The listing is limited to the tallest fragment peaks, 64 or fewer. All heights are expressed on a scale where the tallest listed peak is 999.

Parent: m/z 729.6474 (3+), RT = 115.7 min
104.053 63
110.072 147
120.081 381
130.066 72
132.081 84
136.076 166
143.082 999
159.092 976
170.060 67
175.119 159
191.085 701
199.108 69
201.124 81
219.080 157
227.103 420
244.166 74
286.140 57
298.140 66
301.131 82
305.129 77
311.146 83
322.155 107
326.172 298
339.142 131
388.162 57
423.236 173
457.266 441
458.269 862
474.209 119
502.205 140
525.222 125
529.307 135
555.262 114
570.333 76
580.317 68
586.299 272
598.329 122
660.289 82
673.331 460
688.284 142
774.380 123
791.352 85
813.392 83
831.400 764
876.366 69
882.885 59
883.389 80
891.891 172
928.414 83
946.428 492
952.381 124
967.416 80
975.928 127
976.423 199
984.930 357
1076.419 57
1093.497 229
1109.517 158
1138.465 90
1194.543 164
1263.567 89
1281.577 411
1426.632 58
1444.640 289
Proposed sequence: SMWGGSHYSTFDGTSYTFR, almost certain, 99%
Chemical formula: C98H131N25O31S | Explained intensity: 59% | Bonds covered: 14 of 18 | Source protein: Mucin-5B (MUC5B, Q9HC84) | Position in protein: 5076-5094
Marked peaks: 175.119 [y1]; 423.236 [y3]; 586.299 [y4]; 673.331 [y5]; 774.380 [y6]; 831.400 [y7]; 946.428 [y8]; 1093.497 [y9]; 1194.543 [y10]; 1281.577 [y11]; 1444.640 [y12]; 791.352 [y13 2+]; 891.891 [y16 2+]; 984.930 [y17 2+]; 219.080 [b2]; 813.392 [y7-H2O]; 928.414 [y8-H2O]; 1263.567 [y11-H2O]; 1426.632 [y12-H2O]; 882.885 [y16-H2O 2+]; 975.928 [y17-H2O 2+]; 976.423 [y17-NH3 2+]; 1076.419 [b10-H2O]; 191.085 [a2]; 301.131 [internal-HY]; 339.142 [internal-GGSH]; 388.162 [internal-SHY]; 104.053 [immonium M]; 110.072 [immonium H]; 120.081 [immonium F]; 136.076 [immonium Y]; 159.092 [immonium W]; 883.389 [y16-H2O 2+ isotope]

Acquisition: Taxonomy: Homo sapiens. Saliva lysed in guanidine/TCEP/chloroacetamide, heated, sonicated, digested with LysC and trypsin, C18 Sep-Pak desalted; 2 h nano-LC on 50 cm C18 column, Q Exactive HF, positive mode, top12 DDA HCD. Recorded for this sample: material: stimulated saliva; extract: LysC and trypsin digest; method: nano-LC C18 reversed phase, Q Exactive HF, top12 DDA HCD. Ions fragmented via HCD.